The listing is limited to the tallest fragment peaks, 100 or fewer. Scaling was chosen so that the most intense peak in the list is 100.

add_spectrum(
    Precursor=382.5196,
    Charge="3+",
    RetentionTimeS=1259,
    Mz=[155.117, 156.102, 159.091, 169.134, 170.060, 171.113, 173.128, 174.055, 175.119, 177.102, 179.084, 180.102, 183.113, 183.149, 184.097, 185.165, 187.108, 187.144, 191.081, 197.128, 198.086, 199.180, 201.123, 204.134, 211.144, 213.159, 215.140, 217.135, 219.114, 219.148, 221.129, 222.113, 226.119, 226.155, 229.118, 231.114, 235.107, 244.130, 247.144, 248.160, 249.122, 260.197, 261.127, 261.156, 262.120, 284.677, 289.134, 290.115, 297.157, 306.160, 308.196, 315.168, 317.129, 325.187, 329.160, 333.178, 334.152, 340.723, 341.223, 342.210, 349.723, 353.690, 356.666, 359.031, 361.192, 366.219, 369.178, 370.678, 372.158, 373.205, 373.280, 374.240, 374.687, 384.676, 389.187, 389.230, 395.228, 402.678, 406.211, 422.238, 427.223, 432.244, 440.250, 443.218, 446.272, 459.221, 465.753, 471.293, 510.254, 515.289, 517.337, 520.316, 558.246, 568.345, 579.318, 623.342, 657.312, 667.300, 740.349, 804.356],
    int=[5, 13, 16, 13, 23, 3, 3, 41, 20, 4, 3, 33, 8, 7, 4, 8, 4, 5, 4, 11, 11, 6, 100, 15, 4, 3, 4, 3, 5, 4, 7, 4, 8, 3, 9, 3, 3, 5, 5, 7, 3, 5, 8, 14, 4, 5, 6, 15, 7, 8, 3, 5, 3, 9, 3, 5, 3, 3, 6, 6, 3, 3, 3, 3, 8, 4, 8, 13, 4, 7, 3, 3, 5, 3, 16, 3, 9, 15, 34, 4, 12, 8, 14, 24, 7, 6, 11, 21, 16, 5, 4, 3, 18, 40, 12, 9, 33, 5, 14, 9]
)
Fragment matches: 175.12 y1, 306.16 y2, 443.22 y3, 222.11 y3 2+, 558.25 y4, 657.31 y5, 329.16 y5 2+, 804.36 y6, 402.68 y6 2+, 459.22 y7 2+, 229.12 b2, 289.13 y2-NH3, 740.35 y6-CH4SO, 370.68 y6-CH4SO 2+, 427.22 y7-CH4SO 2+, 201.12 a2
Sequences that fit:
1. DIIM[Oxidation]VDHMR (secure)
PTMs: oxidation on M4
Molecular formula: C47H80N14O15S2
Theoretical neutral mass: 1144.5369 Da
Intensity explained: 30%
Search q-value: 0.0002

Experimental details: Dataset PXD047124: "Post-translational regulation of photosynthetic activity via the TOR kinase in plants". The sample material stems from Nicotiana benthamiana. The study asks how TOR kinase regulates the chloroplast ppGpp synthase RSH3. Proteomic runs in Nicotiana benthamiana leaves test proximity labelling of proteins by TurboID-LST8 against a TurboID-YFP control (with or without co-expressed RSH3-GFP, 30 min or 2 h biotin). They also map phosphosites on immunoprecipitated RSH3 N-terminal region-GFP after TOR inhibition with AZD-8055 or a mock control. Recorded for this sample: material: leaf; treatment: biotin labelling; time: 30 min; extract: streptavidin enrichment of biotinylated proteins. The protease used was trypsin. The measurements used Q Exactive as the mass spectrometer and HCD for fragmentation.